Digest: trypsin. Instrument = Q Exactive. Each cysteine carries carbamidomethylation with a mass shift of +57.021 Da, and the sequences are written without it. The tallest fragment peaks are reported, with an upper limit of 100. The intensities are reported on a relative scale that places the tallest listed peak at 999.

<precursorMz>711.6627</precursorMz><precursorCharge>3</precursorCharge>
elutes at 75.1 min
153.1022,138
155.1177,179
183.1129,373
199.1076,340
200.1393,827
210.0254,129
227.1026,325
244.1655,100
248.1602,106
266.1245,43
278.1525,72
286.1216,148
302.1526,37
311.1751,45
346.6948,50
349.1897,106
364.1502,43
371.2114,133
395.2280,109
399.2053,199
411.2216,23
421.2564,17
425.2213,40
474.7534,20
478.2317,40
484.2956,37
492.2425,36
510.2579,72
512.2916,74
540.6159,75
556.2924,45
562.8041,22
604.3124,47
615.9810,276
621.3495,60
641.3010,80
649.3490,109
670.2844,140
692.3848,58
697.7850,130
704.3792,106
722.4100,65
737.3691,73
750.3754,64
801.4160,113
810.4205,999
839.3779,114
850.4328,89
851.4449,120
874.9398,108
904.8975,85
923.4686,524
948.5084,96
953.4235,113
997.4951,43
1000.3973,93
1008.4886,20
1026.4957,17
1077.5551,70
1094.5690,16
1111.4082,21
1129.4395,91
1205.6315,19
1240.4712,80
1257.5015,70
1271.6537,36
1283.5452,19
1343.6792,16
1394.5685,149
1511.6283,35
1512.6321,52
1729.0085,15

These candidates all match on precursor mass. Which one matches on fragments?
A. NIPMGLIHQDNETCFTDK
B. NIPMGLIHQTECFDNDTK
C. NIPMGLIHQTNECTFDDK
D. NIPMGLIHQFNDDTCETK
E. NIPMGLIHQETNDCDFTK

E.

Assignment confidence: 0.99
Fragment annotation: 200.1393 a2 | 248.1602 y2 | 286.1216 int. PMG | 302.1526 int. MGL | 364.1502 int. DFT | 395.2280 y3 | 399.2053 int. IPMG | 421.2564 int. GLIH | 492.2425 y4-H2O | 510.2579 y4 | 512.2916 int. PMGLI | 649.3490 int. PMGLIH | 670.2844 y5 | 697.7850 y11^2+ | 839.3779 y14^2+ | 904.8975 y15^2+ | 953.4235 y16^2+ | 1000.3973 y8 | 1129.4395 y9 | 1240.4712 y10-NH3 | 1257.5015 y10 | 1394.5685 y11